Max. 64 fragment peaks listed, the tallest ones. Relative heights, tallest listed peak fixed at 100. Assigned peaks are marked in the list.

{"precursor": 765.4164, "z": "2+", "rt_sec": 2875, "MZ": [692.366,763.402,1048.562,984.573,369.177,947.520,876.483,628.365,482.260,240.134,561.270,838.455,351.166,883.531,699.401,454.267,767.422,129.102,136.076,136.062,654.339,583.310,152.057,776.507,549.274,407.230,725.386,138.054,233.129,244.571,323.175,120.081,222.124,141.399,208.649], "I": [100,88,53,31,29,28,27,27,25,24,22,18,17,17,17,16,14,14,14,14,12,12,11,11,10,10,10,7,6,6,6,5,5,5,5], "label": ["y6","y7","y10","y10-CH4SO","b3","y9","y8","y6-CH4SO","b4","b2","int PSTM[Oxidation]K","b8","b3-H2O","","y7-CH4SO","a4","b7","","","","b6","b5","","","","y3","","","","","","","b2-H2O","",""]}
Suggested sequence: [Gln->pyro-Glu]-QKEITALAPSTM[Oxidation]KI (confident)
Mods: cyclisation to pyroglutamate on the N-terminus and oxidation on M12
Molecular formula: C67H116N16O22S
Error: +0.8 ppm
Explained intensity: 80%
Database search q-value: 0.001
Measured neutral mass: 1528.818 Da
Residues whose order the peaks leave open: Q1-K2, P9-T11, M12-I14

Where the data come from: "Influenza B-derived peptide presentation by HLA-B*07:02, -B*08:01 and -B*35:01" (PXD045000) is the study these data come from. Sample organism: Homo sapiens. The sample: strain: C1R.B*35:01; material: B-lymphoblastoid cells; genotype: transfected with HLA-B*35:01; treatment: uninfected; extract: HLA class I peptides immunopurified with W6/32 antibody; fraction: pool 4. These are peptides measured without any protease digest. The data come from Q Exactive.